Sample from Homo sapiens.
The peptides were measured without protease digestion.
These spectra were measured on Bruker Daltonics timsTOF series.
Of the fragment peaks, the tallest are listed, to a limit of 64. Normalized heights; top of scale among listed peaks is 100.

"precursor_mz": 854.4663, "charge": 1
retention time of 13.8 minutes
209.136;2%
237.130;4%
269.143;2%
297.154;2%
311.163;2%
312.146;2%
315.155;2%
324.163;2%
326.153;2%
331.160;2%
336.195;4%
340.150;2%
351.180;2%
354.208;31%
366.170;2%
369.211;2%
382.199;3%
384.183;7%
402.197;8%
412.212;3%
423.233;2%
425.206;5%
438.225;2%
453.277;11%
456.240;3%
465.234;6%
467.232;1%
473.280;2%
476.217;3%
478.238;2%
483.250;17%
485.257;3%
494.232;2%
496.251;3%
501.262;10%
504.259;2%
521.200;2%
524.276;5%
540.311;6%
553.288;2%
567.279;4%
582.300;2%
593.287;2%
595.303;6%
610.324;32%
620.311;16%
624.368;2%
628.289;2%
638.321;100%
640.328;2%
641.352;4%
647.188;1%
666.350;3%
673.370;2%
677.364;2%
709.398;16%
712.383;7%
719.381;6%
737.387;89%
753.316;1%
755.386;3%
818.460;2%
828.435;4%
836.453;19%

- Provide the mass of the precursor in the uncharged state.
  Subtract 1.00728 from the m/z and multiply the result by 1: 853.459 Da.

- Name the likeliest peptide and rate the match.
  AAATSVHVV (99%)

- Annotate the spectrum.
  209.136,internal VH-CO
237.130,internal VH
297.154,b4-H2O
315.155,b4
324.163,internal SVH
331.160,internal AATS
336.195,y3-H2O
354.208,y3
384.183,b5-H2O
402.197,b5
423.233,internal SVHV
425.206,internal TSVH
453.277,y4
483.250,b6-H2O
501.262,b6
540.311,y5
610.324,a7
620.311,b7-H2O
638.321,b7
641.352,y6
709.398,a8
712.383,y7
719.381,b8-H2O
737.387,b8
836.453,parent-H2O

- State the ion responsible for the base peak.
  The peak at m/z 638.321 is the ion b7, which here means the first 7 residues (AAATSVH), charge 1+.